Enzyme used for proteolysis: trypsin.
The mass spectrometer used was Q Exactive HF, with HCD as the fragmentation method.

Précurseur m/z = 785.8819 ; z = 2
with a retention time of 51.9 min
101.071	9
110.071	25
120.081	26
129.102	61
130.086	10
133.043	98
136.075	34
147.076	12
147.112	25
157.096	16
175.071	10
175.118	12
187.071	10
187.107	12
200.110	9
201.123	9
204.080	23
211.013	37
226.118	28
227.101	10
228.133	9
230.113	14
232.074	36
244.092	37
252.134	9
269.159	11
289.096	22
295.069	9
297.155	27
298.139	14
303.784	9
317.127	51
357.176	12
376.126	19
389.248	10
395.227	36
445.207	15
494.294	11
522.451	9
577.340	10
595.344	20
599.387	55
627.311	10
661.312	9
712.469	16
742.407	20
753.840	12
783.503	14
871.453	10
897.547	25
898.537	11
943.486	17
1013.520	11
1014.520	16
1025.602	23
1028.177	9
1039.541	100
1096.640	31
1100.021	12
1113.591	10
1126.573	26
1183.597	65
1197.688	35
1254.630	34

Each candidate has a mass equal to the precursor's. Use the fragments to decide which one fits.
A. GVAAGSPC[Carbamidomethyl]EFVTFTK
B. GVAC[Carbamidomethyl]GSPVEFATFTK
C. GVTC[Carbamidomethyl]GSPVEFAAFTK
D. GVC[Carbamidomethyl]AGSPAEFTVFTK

Select D (GVC[Carbamidomethyl]AGSPAEFTVFTK). b and y ions with a match: 7 for A, 7 for B, 3 for C and 12 for D.

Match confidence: 99%
Peak labels: y_1 = 147.112, y_3 = 395.227, y_4 = 494.294, y_5 = 595.344, y_6 = 742.407, y_7 = 871.453, y_9 = 1039.541, y_10 = 1126.573, y_11 = 1183.597, y_12 = 1254.630, b_2 = 157.096, b_3 = 317.127, y_1-NH3 = 130.086, a_2 = 129.102, int(C[Carbamidomethyl]AG) = 289.096, int(PAE) = 298.139, int(C[Carbamidomethyl]AGS) = 376.126, int(PAEF) = 445.207, immonium F = 120.081, immonium C(cam) = 133.043